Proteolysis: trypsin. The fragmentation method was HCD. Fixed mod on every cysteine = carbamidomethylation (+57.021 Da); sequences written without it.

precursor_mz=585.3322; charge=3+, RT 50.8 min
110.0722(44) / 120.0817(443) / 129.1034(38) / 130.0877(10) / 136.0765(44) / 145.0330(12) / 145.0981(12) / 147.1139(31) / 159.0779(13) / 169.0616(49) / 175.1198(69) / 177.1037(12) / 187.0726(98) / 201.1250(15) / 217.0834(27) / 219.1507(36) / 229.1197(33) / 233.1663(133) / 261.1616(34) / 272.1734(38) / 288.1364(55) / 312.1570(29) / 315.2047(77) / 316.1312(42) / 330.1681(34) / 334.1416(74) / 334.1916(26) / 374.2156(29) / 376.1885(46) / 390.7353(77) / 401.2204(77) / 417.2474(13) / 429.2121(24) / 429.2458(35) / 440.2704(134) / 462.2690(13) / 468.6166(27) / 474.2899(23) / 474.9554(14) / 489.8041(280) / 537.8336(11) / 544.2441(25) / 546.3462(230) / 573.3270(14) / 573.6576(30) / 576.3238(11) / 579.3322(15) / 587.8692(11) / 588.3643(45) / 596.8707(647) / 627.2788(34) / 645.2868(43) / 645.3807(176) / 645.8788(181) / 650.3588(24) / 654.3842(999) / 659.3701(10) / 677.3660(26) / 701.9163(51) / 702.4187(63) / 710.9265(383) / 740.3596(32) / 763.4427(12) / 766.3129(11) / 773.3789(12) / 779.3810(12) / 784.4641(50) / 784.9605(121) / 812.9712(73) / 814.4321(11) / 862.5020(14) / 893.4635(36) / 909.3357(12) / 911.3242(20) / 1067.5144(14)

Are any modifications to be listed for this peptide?
Modifications to report: none.

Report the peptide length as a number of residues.
16 amino acid residues.

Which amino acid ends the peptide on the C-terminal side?
That is arginine (R).

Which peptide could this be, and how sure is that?
#1 EGFLDTLVVLHRAGAR, secure, 99%

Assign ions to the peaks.
* 654.3842 = y12++
* 596.8707 = y11++
* 120.0817 = imm(F)
* 710.9265 = y13++
* 489.8041 = y9++
* 546.3462 = y10++
* 645.8788 = y12-H2O++ isotope
* 645.3807 = y12-H2O++
* 440.2704 = y8++
* 233.1663 = int FL-CO
* 187.0726 = b2+
* 390.7353 = y7++
* 334.1416 = b3+
* 812.9712 = y15++
* 175.1198 = y1+
* 702.4187 = y13-NH3++
* 701.9163 = y13-H2O++
* 784.4641 = y14++
* 169.0616 = b2-H2O+
* 376.1885 = int FLD
* 110.0722 = imm(H)
* 645.2868 = b6-H2O+
* 316.1312 = b3-H2O+
* 261.1616 = int FL
* 330.1681 = int LDT
* 229.1197 = int LD
* 374.2156 = y4+
* 312.1570 = int LDT-H2O
* 217.0834 = int DT
* 334.1916 = y6++
* 544.2441 = b5-H2O+
* 429.2121 = b4-H2O+
* 474.2899 = y13+++
* 201.1250 = int LD-CO
* 579.3322 = parent-H2O+++
* 862.5020 = y8-NH3+
* 159.0779 = a2+
* 763.4427 = y7-NH3+
* 587.8692 = y11-H2O++
* 537.8336 = y10-NH3++